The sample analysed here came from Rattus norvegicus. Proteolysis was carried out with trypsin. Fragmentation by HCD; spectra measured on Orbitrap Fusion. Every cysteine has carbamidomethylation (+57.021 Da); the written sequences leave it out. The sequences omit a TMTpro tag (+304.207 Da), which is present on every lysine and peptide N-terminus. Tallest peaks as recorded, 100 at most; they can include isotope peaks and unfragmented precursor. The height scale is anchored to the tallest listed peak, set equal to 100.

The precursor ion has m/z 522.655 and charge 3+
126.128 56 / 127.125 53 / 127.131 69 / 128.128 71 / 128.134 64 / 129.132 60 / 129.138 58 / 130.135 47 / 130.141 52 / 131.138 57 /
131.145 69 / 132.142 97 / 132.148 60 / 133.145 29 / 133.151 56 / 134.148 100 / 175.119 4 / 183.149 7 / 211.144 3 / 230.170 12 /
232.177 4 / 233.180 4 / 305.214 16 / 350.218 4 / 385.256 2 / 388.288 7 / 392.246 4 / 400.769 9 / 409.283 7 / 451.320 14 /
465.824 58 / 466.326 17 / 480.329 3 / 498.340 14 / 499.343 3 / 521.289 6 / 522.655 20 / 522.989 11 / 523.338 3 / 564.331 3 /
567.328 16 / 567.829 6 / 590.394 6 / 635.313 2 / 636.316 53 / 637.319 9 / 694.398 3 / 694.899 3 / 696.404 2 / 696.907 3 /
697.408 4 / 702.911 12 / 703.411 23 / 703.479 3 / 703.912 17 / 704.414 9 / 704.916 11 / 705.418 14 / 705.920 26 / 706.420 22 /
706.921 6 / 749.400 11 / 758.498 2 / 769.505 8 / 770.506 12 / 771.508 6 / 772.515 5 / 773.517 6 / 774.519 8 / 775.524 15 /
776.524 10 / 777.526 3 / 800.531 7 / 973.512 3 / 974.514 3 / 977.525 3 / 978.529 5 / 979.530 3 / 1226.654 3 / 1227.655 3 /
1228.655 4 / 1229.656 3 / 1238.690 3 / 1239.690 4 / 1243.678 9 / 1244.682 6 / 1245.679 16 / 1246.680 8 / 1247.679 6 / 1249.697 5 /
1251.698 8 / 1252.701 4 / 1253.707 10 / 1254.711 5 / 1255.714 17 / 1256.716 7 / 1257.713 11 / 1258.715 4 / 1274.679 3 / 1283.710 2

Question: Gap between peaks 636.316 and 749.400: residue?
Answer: Gap: 113.084 | Match: leucine or isoleucine (L/I) | Residue mass: 113.084

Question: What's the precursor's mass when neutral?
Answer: 1564.943 Da, found by subtracting 1.00728 from the m/z and multiplying the difference by 3.

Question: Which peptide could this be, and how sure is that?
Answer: SEDLPLRK
Confidence in the match: 0.99

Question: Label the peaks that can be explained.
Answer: 126.128 reporter, 127.125 reporter, 127.131 reporter, 128.128 reporter, 128.134 reporter, 129.132 reporter, 129.138 reporter, 130.135 reporter, 130.141 reporter, 131.138 reporter, 131.145 reporter, 132.142 reporter, 132.148 reporter, 133.145 reporter, 133.151 reporter, 134.148 reporter, 305.214 intact tag, 392.246 b1+, 400.769 y4-NH3++, 409.283 y4++, 451.320 y1+, 465.824 y5++, 466.326 y5++ isotope, 480.329 internal LPLR, 522.655 p+++, 522.989 p+++ isotope, 590.394 y2-NH3+, 636.316 b3+, 637.319 b3+ isotope, 703.479 y3-NH3+, 749.400 b4+, 800.531 y4-NH3+

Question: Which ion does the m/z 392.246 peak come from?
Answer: Ion: b1+. m/z: 392.246. Corresponds to the first residue (S), charge 1+.

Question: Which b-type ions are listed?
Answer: b1, b3 and b4.

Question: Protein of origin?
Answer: Extended synaptotagmin-1 (Esyt1, Q9Z1X1), residues 796 to 803.